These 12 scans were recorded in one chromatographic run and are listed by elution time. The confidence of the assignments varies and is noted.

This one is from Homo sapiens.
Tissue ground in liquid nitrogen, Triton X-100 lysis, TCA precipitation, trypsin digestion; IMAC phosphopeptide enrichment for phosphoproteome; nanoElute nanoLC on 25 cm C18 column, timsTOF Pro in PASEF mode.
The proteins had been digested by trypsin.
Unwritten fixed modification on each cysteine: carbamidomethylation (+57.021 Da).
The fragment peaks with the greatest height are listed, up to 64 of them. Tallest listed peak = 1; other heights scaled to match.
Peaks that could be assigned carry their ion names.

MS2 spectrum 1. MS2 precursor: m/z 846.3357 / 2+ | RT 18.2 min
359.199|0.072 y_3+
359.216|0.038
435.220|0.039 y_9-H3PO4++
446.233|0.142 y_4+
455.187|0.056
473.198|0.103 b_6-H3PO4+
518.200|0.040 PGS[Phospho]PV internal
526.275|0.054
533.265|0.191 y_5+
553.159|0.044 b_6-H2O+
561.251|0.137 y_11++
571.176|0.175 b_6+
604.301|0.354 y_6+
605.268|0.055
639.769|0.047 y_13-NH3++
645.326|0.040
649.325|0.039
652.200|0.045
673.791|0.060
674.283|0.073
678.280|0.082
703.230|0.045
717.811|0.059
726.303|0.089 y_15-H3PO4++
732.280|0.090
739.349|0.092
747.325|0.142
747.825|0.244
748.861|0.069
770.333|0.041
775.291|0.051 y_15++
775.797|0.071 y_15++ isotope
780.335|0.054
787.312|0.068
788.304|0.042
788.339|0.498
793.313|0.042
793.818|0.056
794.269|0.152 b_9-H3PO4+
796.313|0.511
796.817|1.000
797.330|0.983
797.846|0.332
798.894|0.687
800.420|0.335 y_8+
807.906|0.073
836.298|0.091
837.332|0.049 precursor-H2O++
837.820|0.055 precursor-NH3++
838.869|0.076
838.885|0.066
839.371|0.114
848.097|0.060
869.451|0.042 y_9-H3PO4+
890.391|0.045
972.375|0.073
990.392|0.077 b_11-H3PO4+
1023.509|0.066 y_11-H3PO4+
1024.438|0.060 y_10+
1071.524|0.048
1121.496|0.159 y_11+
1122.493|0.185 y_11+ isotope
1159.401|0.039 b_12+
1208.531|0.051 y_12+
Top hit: AASS[Phospho]SSPGS[Phospho]PVASSPSR 0.35; AASSS[Phospho]SPGS[Phospho]PVASSPSR 0.35; AAS[Phospho]SSSPGS[Phospho]PVASSPSR 0.15; AASSSS[Phospho]PGS[Phospho]PVASSPSR 0.10

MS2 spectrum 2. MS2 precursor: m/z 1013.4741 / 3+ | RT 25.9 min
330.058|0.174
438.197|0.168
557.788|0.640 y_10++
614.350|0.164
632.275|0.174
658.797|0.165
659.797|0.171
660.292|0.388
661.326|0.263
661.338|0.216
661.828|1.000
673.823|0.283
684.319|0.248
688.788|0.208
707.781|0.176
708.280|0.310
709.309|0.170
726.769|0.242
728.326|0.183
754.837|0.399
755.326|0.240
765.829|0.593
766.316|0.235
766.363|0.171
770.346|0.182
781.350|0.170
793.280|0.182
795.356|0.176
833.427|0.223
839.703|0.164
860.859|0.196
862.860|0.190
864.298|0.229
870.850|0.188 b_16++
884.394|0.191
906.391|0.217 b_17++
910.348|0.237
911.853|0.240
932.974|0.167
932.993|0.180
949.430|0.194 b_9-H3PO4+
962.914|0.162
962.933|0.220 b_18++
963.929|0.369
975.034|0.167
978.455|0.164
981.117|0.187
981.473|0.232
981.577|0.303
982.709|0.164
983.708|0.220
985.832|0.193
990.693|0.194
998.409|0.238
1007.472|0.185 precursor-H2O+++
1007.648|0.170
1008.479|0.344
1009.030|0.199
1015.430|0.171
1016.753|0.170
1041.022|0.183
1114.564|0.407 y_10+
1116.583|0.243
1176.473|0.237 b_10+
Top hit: NSQKHS[Phospho]PTSEPTPPGDALPPVSSPHTHR 0.45; NS[Phospho]QKHSPTSEPTPPGDALPPVSSPHTHR 0.05; something unlisted 0.50

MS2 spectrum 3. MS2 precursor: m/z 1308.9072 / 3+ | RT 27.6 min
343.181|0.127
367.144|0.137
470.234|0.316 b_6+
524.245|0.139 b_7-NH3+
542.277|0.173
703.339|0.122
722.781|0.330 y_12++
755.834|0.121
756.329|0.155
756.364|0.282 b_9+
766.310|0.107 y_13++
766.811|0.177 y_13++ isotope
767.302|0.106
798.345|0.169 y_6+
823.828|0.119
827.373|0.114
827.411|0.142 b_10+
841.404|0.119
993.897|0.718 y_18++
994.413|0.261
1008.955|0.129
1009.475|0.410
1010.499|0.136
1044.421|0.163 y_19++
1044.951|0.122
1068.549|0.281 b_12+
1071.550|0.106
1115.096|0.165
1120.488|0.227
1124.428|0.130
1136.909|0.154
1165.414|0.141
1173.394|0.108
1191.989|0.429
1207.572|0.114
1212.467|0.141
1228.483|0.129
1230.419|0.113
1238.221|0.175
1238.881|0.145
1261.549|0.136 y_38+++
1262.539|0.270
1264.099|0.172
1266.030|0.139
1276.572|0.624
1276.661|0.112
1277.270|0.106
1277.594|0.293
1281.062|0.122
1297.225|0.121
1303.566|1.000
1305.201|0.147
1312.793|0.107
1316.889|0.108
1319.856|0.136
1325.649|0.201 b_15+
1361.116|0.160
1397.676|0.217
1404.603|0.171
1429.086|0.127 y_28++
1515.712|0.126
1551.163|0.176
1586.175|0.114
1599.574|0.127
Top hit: AAAGAQASQAQLGEAAGPASETPAGTESPHSSAS[Phospho]PCQEHK 0.60; AAAGAQASQAQLGEAAGPASETPAGTESPHSS[Phospho]ASPCQEHK 0.10; AAAGAQASQAQLGEAAGPASETPAGTESPHS[Phospho]SASPCQEHK 0.10; AAAGAQASQAQLGEAAGPASETPAGTES[Phospho]PHSSASPCQEHK 0.05

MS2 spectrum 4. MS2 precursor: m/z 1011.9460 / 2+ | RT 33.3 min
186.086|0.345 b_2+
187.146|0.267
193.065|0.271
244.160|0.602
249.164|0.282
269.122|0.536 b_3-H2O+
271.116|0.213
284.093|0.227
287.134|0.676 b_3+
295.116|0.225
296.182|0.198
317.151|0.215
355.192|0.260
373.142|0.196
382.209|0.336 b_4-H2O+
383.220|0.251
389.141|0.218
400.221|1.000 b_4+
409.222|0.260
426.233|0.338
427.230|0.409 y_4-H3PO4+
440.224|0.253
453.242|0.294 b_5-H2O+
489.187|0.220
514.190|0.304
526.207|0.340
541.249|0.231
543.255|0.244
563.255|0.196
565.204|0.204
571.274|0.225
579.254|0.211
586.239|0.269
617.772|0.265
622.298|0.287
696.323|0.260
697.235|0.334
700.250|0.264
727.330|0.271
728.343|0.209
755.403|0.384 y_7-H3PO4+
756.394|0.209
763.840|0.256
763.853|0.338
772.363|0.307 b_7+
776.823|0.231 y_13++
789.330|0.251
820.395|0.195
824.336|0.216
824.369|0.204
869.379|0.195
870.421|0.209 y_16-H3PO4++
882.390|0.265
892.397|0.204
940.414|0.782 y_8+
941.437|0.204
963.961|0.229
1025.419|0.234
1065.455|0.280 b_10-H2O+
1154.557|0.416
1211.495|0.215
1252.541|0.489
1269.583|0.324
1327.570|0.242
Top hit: NATLAWDSSHSSIQNS[Phospho]PK 0.90
Mods: phosphorylation on S16
Formula: C82H128N25O33P
Order taken from the database: N1-A2, W6-D7, S8-H10, S11-K18

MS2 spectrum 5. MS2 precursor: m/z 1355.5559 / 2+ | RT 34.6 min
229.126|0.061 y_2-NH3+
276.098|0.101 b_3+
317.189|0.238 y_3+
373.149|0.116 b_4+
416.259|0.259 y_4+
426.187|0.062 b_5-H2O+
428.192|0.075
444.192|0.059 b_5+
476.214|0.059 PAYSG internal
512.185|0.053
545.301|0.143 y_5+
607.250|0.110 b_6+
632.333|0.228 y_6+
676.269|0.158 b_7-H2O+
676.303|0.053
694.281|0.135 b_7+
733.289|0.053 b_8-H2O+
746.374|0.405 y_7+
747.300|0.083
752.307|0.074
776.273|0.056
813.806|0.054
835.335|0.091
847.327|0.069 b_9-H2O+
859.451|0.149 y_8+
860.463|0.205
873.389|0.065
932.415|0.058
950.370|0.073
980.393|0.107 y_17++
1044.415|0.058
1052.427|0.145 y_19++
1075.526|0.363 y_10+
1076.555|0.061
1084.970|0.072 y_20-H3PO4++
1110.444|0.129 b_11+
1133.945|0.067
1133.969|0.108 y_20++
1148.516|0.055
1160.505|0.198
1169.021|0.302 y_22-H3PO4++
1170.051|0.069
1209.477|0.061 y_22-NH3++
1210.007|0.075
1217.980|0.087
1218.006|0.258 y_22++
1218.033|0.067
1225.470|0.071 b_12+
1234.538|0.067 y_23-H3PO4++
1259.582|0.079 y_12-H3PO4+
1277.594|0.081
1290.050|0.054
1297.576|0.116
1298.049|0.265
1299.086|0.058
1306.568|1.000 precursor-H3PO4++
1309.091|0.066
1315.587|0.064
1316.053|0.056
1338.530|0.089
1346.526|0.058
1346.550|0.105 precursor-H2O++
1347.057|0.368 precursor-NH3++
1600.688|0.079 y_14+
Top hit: GSMPAYSGNNMDKS[Phospho]DSELNSEVAAR 0.95
Mods: phosphorylation on S14
Formula: C105H169N32O46PS2
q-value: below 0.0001
Order taken from the database: G1-M3, N9-M11, K13-D15, S16-E17, A23-R25

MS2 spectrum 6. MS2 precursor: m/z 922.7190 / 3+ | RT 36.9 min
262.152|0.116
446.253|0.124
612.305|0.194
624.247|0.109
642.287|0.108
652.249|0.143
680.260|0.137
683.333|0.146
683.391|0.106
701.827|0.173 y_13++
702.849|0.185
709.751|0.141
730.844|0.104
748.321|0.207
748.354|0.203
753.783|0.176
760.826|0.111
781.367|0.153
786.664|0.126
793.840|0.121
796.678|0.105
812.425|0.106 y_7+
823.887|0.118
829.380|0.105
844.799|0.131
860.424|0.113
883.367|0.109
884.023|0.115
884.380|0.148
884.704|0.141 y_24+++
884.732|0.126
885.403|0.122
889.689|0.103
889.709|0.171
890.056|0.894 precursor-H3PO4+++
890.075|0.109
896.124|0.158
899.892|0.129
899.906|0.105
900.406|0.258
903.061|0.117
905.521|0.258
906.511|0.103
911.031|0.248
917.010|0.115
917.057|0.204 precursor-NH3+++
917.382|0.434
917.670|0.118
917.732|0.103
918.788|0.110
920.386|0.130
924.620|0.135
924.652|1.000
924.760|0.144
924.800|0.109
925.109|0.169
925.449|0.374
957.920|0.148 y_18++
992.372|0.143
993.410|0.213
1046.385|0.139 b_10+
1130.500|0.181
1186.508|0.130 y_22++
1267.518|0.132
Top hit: GGS[Phospho]LDINDGHCGTGLGSEM[Oxidation]NAALMHR 0.55; something unlisted 0.45

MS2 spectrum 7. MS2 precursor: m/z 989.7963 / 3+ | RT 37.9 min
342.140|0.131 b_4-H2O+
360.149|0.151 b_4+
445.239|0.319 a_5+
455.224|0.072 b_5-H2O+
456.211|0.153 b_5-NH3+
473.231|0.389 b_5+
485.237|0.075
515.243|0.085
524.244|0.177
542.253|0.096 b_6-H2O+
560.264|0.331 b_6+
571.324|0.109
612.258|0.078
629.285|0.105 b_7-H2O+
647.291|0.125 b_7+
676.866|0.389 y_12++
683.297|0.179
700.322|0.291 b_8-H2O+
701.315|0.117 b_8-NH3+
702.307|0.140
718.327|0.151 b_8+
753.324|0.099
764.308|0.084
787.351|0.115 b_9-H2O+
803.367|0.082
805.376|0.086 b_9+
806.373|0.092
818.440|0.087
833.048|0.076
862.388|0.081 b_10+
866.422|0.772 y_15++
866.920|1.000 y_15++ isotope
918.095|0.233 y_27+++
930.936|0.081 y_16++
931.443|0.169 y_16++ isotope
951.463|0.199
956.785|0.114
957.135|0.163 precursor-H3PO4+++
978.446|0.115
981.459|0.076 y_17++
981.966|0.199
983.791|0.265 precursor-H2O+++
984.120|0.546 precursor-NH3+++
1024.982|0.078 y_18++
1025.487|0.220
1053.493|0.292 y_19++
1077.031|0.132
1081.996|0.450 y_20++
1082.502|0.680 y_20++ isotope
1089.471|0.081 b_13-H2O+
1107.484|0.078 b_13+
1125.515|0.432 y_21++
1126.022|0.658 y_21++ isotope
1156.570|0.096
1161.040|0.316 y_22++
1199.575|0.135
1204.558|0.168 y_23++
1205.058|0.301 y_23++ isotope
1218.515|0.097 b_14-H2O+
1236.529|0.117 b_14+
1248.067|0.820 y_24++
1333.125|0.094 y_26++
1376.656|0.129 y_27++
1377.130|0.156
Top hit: TNSGISSASGGSTEPTT[Phospho]PDSERPAQALLR 0.75; TNSGISSASGGSTEPT[Phospho]TPDSERPAQALLR 0.20

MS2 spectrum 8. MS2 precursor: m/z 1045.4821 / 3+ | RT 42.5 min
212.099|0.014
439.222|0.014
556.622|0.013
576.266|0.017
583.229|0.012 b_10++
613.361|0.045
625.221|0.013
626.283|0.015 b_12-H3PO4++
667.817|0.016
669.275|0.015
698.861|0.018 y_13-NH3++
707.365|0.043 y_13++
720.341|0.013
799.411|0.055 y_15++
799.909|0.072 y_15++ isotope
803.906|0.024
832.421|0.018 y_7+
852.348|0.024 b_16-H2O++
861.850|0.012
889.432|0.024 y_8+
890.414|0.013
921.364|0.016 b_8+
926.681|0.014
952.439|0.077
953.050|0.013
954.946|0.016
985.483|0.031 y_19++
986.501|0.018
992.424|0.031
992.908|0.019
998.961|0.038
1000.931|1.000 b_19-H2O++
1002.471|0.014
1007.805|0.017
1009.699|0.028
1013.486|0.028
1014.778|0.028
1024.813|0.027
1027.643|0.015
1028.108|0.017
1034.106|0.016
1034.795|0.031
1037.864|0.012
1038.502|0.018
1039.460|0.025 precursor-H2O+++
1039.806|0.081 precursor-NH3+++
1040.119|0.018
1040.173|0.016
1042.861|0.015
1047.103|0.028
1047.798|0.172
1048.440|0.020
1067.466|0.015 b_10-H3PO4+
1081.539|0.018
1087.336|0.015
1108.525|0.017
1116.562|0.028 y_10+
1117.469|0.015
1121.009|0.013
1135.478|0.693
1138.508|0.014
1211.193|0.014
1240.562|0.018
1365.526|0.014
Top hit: QEKPSS[Phospho]PSPM[Oxidation]PSSTPSPSLNLGNTEEAIR 0.50; QEKPSSPS[Phospho]PM[Oxidation]PSSTPSPSLNLGNTEEAIR 0.20; QEKPS[Phospho]SPSPM[Oxidation]PSSTPSPSLNLGNTEEAIR 0.15

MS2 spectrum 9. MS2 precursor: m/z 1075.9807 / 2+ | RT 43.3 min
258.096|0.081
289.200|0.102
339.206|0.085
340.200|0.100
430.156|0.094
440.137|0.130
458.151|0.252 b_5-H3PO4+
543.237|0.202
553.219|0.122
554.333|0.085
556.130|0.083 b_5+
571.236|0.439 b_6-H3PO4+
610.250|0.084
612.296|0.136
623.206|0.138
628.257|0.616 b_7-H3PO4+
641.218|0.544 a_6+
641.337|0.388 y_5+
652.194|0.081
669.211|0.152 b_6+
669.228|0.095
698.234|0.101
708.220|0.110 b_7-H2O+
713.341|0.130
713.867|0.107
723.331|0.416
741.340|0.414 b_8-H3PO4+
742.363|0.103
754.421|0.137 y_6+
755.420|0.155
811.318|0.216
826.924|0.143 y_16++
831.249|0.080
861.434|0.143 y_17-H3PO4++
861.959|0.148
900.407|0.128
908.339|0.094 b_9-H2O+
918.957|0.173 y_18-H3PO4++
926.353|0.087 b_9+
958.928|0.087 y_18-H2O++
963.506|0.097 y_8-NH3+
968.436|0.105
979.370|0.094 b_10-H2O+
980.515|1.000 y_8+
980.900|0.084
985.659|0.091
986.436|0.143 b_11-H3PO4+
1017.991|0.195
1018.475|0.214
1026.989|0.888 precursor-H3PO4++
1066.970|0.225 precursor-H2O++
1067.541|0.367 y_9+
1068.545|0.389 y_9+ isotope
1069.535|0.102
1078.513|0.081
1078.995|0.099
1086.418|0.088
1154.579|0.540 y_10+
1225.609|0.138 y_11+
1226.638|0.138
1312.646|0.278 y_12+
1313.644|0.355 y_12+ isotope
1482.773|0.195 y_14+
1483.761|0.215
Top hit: SEDS[Phospho]GIGLSASSPELSEHLR 0.85; S[Phospho]EDSGIGLSASSPELSEHLR 0.15
Mods: phosphorylation on S4
Formula: C85H140N25O38P
Order taken from the database: S1-S4, G7-L8, P13-E14, S16-R20

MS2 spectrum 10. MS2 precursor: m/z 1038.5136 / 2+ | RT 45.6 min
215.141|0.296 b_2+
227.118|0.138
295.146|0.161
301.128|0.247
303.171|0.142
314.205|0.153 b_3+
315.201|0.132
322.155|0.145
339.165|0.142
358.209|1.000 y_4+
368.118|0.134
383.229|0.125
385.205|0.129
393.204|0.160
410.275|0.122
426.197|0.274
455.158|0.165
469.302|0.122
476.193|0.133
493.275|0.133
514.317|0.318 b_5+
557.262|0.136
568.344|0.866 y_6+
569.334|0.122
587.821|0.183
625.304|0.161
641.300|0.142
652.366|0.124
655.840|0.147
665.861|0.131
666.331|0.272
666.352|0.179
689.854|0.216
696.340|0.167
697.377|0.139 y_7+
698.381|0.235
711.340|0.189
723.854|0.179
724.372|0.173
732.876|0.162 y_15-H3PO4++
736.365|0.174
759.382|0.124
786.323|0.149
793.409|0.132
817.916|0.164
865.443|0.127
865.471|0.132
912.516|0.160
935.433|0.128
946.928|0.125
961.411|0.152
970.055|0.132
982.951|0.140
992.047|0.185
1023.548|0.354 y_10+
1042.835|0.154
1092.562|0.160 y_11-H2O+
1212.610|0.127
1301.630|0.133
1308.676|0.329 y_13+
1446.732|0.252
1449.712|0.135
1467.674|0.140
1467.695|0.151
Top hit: TLVLSSS[Phospho]PTSPTQEPLPGGK 0.65; TLVLSS[Phospho]SPTSPTQEPLPGGK 0.10; TLVLSSSPTS[Phospho]PTQEPLPGGK 0.05; something unlisted 0.20

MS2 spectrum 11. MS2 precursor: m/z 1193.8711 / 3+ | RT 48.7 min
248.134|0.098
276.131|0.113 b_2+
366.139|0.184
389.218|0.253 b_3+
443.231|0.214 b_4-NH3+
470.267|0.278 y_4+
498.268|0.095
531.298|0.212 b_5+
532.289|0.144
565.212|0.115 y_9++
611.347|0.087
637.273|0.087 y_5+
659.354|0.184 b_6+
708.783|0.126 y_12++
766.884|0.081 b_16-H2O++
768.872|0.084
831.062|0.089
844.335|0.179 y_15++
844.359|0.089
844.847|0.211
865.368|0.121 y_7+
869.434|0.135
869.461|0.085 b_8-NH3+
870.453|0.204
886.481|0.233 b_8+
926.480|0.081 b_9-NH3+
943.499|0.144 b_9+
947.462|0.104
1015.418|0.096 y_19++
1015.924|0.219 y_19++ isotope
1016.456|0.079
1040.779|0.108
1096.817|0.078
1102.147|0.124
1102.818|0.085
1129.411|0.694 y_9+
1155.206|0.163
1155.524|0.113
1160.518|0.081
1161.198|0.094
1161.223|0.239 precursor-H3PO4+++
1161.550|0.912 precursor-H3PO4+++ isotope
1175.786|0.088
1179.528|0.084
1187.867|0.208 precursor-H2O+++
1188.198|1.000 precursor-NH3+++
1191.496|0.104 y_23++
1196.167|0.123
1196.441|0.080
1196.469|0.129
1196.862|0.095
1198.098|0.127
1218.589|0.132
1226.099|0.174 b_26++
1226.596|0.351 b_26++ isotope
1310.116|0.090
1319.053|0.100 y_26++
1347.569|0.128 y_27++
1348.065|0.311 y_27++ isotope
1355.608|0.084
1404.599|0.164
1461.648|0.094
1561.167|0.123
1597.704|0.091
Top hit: QFIAAQNLGPASGHGTPASSPSSSSLPS[Phospho]PMS[Phospho]PTPR 0.90
Mods: phosphorylation on S28 and phosphorylation on S31
Formula: C146H233N43O56P2S
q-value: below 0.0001
Order taken from the database: Q1-F2, N7-L8, P10-S12, G13-T16, P17-S20, P21-S23, S24-L26, P27-S28, P29-M30, P32-R35

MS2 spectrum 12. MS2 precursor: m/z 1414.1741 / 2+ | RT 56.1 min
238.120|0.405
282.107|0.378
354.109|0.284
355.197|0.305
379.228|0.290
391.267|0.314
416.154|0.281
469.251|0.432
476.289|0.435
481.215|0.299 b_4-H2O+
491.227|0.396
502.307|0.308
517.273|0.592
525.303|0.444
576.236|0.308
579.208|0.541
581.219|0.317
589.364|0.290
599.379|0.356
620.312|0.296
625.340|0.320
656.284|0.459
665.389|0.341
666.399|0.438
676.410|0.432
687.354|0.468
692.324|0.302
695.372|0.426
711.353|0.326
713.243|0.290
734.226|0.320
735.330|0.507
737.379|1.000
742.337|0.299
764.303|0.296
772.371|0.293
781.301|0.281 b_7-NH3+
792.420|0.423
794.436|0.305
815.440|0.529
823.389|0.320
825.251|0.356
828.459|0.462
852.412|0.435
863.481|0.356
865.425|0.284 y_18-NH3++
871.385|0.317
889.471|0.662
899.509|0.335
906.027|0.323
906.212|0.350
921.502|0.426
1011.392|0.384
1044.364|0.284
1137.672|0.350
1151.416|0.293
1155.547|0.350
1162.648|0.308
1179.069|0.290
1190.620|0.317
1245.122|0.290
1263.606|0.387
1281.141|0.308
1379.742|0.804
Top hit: QPSWDPSPVSSTVPAPSPLSAAAVS[Phospho]PSK 0.45; S[Phospho]YSNSHEYKQAVHELVRCVALTR 0.15; something unlisted 0.40